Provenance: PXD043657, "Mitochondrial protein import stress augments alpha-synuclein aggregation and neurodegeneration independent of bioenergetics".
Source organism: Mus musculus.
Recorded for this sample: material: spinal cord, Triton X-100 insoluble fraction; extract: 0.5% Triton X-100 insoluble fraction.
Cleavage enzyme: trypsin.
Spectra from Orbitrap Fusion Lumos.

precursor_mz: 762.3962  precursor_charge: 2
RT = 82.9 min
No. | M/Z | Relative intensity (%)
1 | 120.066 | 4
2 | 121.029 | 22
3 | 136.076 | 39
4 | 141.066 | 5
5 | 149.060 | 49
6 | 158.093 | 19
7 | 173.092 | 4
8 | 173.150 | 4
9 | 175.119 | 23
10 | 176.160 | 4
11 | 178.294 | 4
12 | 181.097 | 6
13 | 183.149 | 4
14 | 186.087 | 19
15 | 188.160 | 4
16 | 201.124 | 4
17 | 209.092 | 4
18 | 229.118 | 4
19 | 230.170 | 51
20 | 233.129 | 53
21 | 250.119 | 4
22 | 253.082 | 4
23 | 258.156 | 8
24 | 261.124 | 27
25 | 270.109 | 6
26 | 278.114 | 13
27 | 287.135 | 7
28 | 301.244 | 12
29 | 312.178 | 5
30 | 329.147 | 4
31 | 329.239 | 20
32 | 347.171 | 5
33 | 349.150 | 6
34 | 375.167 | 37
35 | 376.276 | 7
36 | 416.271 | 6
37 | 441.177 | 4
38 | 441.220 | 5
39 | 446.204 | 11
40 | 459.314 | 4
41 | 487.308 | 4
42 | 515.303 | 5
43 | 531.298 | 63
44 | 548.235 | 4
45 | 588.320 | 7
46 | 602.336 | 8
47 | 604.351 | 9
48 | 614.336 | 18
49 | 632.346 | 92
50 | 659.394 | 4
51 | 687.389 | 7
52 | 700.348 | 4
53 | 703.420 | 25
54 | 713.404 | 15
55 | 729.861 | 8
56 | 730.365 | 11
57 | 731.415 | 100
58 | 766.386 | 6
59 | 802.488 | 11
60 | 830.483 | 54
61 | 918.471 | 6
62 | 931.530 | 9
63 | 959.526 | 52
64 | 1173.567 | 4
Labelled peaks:
m/z 731.415: b5
m/z 632.346: b4
m/z 531.298: b3
m/z 830.483: b6
m/z 233.129: PY-CO internal
m/z 959.526: b7
m/z 230.170: cleaved tag
m/z 136.076: Y immonium
m/z 375.167: PYN internal
m/z 261.124: PY internal
m/z 703.420: a5
m/z 329.239: b1
m/z 158.093: NA-CO internal
m/z 186.087: NA internal
m/z 614.336: b4-H2O
m/z 713.404: b5-H2O
m/z 278.114: YN internal
m/z 301.244: a1
m/z 802.488: a6
m/z 446.204: PYNA internal
m/z 604.351: a4
m/z 931.530: a7
m/z 287.135: y3-H2O
m/z 349.150: YNA internal
m/z 416.271: b2
m/z 548.235: y5-NH3
m/z 120.066: y1
m/z 201.124: TV internal
m/z 229.118: VE internal
m/z 250.119: YN-CO internal
m/z 173.092: y2-H2O
Putative IDs: {"[TMT6plex]-VSDTVVEPYNAT": "firm"}
Elemental formula: C64[13C]4H107N14[15N]O24
Theoretical neutral mass: 1522.7718 Da
Precursor mass error: +4.0 ppm
Intensity explained: 76%
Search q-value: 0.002
Cleavage: one end was not made by the enzyme
Order not shown by the fragments: P8-A11